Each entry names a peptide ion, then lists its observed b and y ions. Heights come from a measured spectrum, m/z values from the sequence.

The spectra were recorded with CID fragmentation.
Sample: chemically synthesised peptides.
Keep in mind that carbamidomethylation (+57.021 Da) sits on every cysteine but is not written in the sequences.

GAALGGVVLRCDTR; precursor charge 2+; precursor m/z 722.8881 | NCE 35
276.167 48 y2
313.187 1 b4
370.208 2 b5
391.194 1 y3
427.230 2 b6
460.243 1 y7^2
509.777 3 y8^2
526.298 2 b7
527.795 2 b11^2
538.287 3 y9^2
551.224 7 y4
566.798 2 y10^2
623.340 5 y11^2
625.367 3 b8
635.832 2 b13^2
658.859 3 y12^2
694.377 2 y13^2
707.325 2 y5
738.451 1 b9
820.409 1 y6
894.552 6 b10
919.478 3 y7
1054.583 2 b11
1132.589 2 y10
1169.609 100 b12
1270.657 5 b13

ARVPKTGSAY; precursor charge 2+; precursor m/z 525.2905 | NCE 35
182.081 24 y1
228.146 48 b2
253.118 16 y2
327.214 56 b3
355.719 12 b7^2
362.187 4 y7^2
397.172 4 y4
399.235 12 b8^2
411.721 24 y8^2
424.267 24 b4
434.754 100 b9^2
489.772 16 y9^2
498.219 32 y5
552.362 76 b5
626.314 8 y6
653.409 20 b6
710.431 20 b7
723.367 44 y7
797.463 8 b8
822.436 20 y8
868.500 12 b9

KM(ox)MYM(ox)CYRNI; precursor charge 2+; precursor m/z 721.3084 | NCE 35
276.138 1 b2
402.246 8 y3
518.223 3 y7^2
520.689 1 b7^2
565.309 4 y4
570.241 4 b4
583.743 2 y8^2
598.740 3 b8^2
655.761 21 b9^2
657.261 100 y9^2
872.375 3 y6
877.307 2 b6
1035.439 8 y7
1040.371 2 b7
1166.479 8 y8
1313.515 6 y9